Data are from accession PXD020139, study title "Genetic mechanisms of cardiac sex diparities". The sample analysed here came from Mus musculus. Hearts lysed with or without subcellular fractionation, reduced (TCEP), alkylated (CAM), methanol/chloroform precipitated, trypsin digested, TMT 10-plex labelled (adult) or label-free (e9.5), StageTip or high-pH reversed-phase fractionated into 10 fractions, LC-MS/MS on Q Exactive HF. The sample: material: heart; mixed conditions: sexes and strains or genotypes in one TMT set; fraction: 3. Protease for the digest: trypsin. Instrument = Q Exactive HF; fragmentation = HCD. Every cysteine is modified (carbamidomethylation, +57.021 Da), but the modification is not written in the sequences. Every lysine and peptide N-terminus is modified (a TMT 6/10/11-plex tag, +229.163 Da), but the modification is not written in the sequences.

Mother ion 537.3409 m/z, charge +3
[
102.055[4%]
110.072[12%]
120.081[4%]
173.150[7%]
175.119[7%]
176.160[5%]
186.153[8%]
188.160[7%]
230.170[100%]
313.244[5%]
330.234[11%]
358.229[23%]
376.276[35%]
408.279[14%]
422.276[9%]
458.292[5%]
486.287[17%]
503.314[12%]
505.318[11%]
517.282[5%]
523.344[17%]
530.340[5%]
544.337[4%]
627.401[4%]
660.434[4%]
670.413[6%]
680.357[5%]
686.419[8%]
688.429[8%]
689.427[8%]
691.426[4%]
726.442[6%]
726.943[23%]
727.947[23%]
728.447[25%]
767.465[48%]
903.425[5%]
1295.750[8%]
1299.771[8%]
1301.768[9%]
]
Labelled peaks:
* 376.276 = y(1)
* 523.344 = y(2)
* 670.413 = y(3)
* 767.465 = y(4)
* 358.229 = b(1)
* 486.287 = b(2)
* 422.276 = b(3) 2+
* 544.337 = b(5) 2+
* 330.234 = a(1)
* 458.292 = a(2)
* 120.081 = Imm-F
* 230.170 = whole tag
Best match: QQKPFFK
Match probability: 99%
Alternative assignments: none found
Modified residues: only the fixed ones
Formula: C69[13C]12H127N14[15N]3O16
Calculated mass: 1608.9960 Da
Bond coverage: 6 of 6
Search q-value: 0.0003
Observed mass: 1609.001 Da
Residues whose order the peaks leave open: none